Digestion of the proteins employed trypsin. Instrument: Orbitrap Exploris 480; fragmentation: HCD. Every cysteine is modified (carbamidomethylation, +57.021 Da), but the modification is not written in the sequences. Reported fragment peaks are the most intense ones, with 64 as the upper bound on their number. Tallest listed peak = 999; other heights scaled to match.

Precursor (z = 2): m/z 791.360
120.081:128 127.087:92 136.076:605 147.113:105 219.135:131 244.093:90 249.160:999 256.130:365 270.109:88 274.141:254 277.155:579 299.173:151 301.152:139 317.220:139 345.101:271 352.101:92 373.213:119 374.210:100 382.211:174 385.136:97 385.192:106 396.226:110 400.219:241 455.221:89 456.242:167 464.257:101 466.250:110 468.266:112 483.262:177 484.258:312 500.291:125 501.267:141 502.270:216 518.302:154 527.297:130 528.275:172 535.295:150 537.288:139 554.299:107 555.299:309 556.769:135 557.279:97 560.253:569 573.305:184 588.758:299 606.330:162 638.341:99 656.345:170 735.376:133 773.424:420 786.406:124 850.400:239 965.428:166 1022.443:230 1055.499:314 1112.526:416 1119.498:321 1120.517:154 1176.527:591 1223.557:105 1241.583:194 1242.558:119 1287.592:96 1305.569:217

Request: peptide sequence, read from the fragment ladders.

The 2+ precursor at m/z 791.360 corresponds to a neutral mass of 1580.705 Da.

The y ladder begins at 19.018 (water plus a proton) and is read from the C-terminus:
y1 147.113: +128.095 = K
y3 317.220: +170.107 = a gap that fits A + V, or G + L/I (order open)
y4 464.257: +147.037 = M(+15.99)
y5 535.295: +71.038 = A
y6 606.330: +71.035 = A
y7 735.376: +129.046 = E
y8 850.400: +115.024 = D
y9 965.428: +115.028 = D
y10 1022.443: +57.015 = G
y11 1119.498: +97.055 = P
y12 1176.527: +57.029 = G
y13 1305.569: +129.042 = E
Interval from the last y ion to the full peptide (MH+): 276.14 = a gap that fits L/I + Y (order open)

Sequence with mass gaps: {276.14}EGPGDDEAAM[Oxidation]{170.107}K.

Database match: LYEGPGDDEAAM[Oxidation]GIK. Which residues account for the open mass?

276.14 = LY (calculated 276.147)
170.107 = GI (calculated 170.106)
Peptide mass: 1580.703 Da (calculated).

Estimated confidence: very high, 99%
Assignments:
y1 147.113
y3 317.220
y4 464.257
y5 535.295
y6 606.330
y7 735.376
y8 850.400
y9 965.428
y10 1022.443
y11 1119.498
y11²⁺ 560.253
y12 1176.527
y12²⁺ 588.758
y13 1305.569
b2 277.155
y8-CH4SO 786.406
y11-CH4SO 1055.499
y12-CH4SO 1112.526
y12-CH4SO²⁺ 556.769
a2 249.160
int. PGD 270.109
int. PGDD 385.136
Y immonium 136.076